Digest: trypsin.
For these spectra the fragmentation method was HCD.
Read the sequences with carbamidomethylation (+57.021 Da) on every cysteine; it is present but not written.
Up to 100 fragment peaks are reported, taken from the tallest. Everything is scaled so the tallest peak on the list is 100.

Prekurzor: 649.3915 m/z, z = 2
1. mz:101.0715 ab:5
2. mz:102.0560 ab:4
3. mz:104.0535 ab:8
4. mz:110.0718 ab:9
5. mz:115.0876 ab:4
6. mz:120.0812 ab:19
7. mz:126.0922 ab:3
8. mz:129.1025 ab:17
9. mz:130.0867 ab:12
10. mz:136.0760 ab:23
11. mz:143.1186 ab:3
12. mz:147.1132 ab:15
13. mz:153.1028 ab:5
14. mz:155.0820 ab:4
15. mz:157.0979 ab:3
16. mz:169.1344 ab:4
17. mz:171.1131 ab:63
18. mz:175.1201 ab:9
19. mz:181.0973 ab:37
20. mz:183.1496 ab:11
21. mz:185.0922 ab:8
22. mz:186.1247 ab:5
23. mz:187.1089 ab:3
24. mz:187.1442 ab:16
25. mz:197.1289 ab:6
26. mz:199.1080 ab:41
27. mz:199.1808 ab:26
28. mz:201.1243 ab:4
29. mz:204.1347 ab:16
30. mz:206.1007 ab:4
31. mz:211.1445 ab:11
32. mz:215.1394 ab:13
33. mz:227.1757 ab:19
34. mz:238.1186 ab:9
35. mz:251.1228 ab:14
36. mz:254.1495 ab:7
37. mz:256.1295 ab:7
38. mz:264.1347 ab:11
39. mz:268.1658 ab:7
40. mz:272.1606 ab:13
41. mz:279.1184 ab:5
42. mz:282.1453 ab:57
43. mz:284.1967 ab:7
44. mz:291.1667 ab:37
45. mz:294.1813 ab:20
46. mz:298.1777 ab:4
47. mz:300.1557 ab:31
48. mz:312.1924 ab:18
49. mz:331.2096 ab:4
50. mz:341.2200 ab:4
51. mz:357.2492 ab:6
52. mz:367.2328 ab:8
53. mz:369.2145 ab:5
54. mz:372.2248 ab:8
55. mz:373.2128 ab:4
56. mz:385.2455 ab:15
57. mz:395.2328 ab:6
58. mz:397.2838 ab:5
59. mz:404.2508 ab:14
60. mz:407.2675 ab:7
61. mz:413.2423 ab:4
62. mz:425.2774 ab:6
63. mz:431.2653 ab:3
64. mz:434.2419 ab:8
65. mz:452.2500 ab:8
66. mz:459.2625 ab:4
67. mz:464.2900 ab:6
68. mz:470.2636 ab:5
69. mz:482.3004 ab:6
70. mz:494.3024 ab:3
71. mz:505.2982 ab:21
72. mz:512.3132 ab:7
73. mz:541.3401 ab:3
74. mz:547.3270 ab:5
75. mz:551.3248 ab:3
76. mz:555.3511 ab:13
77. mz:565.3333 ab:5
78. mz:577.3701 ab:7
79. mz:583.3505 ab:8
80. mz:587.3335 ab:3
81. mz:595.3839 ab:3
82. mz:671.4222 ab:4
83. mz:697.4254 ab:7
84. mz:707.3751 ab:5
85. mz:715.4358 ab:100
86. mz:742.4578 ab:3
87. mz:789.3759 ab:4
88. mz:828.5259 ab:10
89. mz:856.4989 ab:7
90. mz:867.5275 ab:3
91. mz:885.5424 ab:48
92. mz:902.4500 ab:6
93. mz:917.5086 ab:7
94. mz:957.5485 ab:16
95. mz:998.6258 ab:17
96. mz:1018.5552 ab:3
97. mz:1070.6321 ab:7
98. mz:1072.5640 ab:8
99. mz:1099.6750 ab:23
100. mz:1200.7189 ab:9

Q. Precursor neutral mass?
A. 1296.768 Da, obtained as 2 × (m/z − 1.00728).

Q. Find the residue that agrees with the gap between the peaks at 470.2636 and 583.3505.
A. The observed gap, 113.0869, agrees with the residue mass of leucine or isoleucine (L/I), 113.0841.

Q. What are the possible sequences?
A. PTTLGLPLTISGK (confidence 99%)

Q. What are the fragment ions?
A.
147.1132	y1
204.1347	y2
291.1667	y3
404.2508	y4
505.2982	y5
715.4358	y7
828.5259	y8
885.5424	y9
998.6258	y10
1099.6750	y11
1200.7189	y12
199.1080	b2
300.1557	b3
413.2423	b4
470.2636	b5
583.3505	b6
129.1025	y1-H2O
130.0867	y1-NH3
186.1247	y2-H2O
187.1089	y2-NH3
697.4254	y7-H2O
867.5275	y9-H2O
541.3401	y11-H2O++
181.0973	b2-H2O
282.1453	b3-H2O
395.2328	b4-H2O
452.2500	b5-H2O
565.3333	b6-H2O
171.1131	a2
272.1606	a3
385.2455	a4
555.3511	a6
183.1496	LP-CO internal
187.1442	TL-CO internal
197.1289	TL-H2O internal
201.1243	IS internal
211.1445	LP internal
215.1394	TL internal
268.1658	GLP internal
284.1967	LGL internal
294.1813	PLT-H2O internal
312.1924	PLT internal
425.2774	LPLT internal

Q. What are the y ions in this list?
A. y1, y2, y3, y4, y5, y7, y8, y9, y10, y11 and y12.

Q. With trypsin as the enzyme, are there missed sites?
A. It has none.

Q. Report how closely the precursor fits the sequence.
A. The error is +2.4 ppm relative to the theoretical m/z of 649.3899.

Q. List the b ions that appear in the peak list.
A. b2, b3, b4, b5 and b6.